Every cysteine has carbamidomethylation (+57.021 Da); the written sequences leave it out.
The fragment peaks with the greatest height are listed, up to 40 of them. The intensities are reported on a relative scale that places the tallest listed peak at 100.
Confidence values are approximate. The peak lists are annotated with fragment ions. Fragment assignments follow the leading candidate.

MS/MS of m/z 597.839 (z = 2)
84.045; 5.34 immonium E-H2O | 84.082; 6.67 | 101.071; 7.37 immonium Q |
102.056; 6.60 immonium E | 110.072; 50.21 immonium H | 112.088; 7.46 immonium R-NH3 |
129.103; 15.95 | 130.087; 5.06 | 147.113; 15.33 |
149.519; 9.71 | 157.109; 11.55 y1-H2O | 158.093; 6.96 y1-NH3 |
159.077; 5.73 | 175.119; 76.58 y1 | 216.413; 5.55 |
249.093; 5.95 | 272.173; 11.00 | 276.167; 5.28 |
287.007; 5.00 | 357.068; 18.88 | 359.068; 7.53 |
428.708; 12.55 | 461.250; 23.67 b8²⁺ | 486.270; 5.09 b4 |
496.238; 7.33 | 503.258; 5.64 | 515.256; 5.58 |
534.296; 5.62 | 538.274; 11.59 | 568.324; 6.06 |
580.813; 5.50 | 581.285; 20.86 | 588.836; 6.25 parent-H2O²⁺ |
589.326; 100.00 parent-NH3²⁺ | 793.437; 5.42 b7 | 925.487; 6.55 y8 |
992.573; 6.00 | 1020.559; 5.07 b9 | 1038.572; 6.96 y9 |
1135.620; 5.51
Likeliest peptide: RLSELGHQVR (prob. 99%)
Monoisotopic mass: 1193.6629 Da | Share of listed intensity explained: 61% | Protein's organism: Frankia alni | Observed mass: 1193.663 Da | Residues whose order the peaks leave open: S3-E4, L5-H7

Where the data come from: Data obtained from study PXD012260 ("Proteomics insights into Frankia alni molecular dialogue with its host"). The material is from Frankia alni ACN14a. Experimental condition: strain: ACN14a. The peptides come from proteins digested with trypsin. These spectra were measured on Q Exactive.